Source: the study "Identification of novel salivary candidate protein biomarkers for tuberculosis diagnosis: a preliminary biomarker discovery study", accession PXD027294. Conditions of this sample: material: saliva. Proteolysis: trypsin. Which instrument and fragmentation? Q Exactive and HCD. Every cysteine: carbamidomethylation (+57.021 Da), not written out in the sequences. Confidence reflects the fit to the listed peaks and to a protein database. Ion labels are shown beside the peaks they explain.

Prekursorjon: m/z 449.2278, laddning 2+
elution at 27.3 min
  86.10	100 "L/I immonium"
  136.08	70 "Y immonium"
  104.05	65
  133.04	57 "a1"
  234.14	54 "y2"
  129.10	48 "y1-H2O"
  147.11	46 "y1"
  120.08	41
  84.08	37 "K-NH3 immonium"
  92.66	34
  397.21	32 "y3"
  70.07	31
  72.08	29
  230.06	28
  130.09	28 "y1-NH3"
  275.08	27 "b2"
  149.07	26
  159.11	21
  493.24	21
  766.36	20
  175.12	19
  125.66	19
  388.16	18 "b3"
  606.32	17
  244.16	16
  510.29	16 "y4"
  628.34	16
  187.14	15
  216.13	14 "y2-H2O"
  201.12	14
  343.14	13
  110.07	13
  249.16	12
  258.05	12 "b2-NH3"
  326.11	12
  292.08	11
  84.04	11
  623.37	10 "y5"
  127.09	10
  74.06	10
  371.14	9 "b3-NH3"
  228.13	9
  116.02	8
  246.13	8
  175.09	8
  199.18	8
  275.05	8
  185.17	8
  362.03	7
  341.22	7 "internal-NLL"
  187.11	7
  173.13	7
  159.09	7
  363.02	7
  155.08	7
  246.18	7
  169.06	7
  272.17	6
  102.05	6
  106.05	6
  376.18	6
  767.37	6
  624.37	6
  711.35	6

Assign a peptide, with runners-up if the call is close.
CNLLYSK
Estimated probability: 0.99

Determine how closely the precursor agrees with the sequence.
The m/z calculates to 449.2286, so the error is -1.7 ppm.

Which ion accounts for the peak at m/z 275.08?
m/z: 275.08 | Ion: b2 | Description: the first 2 residues (CN), charge 1+

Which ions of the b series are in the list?
b2 and b3.

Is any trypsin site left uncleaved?
Missed cleavages: none.